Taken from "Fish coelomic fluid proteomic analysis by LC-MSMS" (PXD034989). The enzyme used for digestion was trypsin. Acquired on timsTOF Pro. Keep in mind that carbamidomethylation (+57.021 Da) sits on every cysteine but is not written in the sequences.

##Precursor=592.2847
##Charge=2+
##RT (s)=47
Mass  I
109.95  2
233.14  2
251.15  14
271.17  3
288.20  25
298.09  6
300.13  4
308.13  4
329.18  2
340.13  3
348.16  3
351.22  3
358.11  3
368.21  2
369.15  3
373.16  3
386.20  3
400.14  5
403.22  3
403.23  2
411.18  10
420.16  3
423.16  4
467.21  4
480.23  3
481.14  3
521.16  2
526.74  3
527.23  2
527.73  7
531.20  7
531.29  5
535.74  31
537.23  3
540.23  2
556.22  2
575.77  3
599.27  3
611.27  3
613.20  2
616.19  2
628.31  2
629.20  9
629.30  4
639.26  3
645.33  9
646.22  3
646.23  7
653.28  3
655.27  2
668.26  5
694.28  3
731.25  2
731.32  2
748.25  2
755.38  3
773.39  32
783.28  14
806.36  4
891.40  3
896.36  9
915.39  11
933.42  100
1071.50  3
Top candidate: LHCQNQDLR (confidence 99%)
Modifications: only the fixed ones; Formula: C47H78N18O16S; Calculated monoisotopic mass: 1182.5564 Da; Bond coverage: 7 of 8; Stretches of unproven order: L8-R9
Peak identities: 933.42 -> y7+, 773.39 -> y6+, 535.74 -> y8++, 288.20 -> y2+, 251.15 -> b2+, 915.39 -> y7-H2O+, 411.18 -> b3+, 645.33 -> y5+, 896.36 -> b7+, 531.20 -> int(CQNQ), 298.09 -> int(HC), 531.29 -> y4+, 467.21 -> y7++, 386.20 -> y3-NH3+, 526.74 -> y8-H2O++, 653.28 -> b5+, 755.38 -> y6-H2O+, 403.23 -> y3+, 628.31 -> y5-NH3+, 527.23 -> y8-NH3++, 233.14 -> b2-H2O+